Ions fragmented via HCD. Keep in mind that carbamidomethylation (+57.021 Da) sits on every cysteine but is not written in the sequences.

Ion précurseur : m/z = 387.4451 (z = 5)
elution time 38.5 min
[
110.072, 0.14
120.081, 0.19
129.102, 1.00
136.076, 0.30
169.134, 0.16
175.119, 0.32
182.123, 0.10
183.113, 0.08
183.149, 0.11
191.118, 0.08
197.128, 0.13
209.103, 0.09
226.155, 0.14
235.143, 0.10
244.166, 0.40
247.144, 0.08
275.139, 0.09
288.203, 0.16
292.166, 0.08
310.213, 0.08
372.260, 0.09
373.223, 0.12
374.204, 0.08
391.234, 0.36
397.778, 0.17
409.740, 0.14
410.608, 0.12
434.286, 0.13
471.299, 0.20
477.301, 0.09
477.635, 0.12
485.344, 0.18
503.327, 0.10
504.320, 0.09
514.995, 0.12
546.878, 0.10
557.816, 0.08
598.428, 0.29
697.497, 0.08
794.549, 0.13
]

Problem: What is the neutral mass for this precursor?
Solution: M = (m/z − 1.00728) × 5 = 1932.189 Da.

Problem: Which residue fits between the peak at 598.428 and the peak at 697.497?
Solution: The distance between the peaks is 99.069, which fits the residue mass of valine (V), 99.068.

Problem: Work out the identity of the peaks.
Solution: imm. H 110.072, y1-H2O 129.102, imm. Y 136.076, internal-PV-CO 169.134, internal-PV 197.128, internal-AH 209.103, y2-H2O 226.155, y2 244.166, b2-NH3 275.139, b2 292.166, internal-PVI 310.213, y3 372.260, b3-H2O 373.223, b3-NH3 374.204, b3 391.234, y7 2+ 397.778, y11 3+ 410.608, y12 3+ 434.286, y13 3+ 477.301, y13 3+ 13C 477.635, y4 485.344, b4 504.320, y14 3+ 514.995, y10 2+ 546.878, y5 598.428, y6 697.497, y7 794.549

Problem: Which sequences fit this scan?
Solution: {"KYVLEAHGLKPVILKPK": "secure"}

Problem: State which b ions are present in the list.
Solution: b2, b3 and b4.

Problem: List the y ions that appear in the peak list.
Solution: y2, y3, y4, y5, y6, y7, y10, y11, y12, y13 and y14.

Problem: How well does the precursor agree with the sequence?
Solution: m/z (calc) = 387.4458; error = -1.7 ppm.